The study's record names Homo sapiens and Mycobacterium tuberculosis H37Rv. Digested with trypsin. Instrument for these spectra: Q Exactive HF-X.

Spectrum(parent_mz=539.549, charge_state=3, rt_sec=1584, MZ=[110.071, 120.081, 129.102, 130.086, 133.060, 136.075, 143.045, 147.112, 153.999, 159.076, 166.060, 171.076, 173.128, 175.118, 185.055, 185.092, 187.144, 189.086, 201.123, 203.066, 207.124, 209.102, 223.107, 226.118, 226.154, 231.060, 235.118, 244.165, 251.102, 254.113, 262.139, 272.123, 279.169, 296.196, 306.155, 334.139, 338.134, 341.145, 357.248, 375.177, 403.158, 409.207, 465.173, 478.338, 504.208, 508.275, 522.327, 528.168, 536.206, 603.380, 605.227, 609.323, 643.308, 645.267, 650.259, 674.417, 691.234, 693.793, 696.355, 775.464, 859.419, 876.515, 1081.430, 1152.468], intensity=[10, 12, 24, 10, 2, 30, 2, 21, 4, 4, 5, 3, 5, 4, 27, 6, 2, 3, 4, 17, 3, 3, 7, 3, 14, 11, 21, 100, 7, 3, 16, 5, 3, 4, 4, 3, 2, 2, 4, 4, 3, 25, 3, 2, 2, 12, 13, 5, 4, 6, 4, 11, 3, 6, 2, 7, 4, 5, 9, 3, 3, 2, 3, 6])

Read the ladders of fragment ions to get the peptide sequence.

The precursor m/z of 539.549 at charge 3+ translates to a neutral mass of 1615.625 Da.

Starting from water plus a proton (19.018), the y series reads from the C-terminus:
y1 147.112: +128.094 = K
y2 262.139: +115.027 = D
y3 409.207: +147.068 = F
y4 508.275: +99.068 = V
y5 609.323: +101.048 = T
y6 696.355: +87.032 = S
y7 859.419: +163.064 = Y
y8 1081.430: +222.011 = C(+119.00)
y9 1152.468: +71.038 = A
From: last y ion; to: whole peptide (MH+); difference: 464.16 = a gap, not read here

b series, reading in from the N-terminus, initial value a proton (1.007):
b2 231.060: +230.053 = a gap consistent with D + D
b4 465.173: +234.113 = a mass that would fit A + Y, or F + S, or H + P
b5 536.206: +71.033 = A

Reading, N- to C-terminus: (230.053 Da)(234.113 Da)AC[Cysteinyl]YSTVFDK (unresolved stretches are given as masses).

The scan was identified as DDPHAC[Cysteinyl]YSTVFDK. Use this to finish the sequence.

The gap of 230.053 is DD, calculated 230.054.
The gap of 234.113 is PH, calculated 234.112.
The peptide's calculated mass is 1615.628 Da.

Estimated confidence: 90%
Peak assignments:
110.071 imm(H)
120.081 imm(F)
129.102 y1-18
130.086 y1-17
136.075 imm(Y)
147.112 y1
203.066 a2
231.060 b2
262.139 y2
306.155 PHA internal
409.207 y3
465.173 b4
508.275 y4
528.168 PHAC[Cysteinyl] internal
536.206 b5
609.323 y5
645.267 y10^2+
691.234 PHAC[Cysteinyl]Y internal
693.793 y11^2+
696.355 y6
859.419 y7
1081.430 y8
1152.468 y9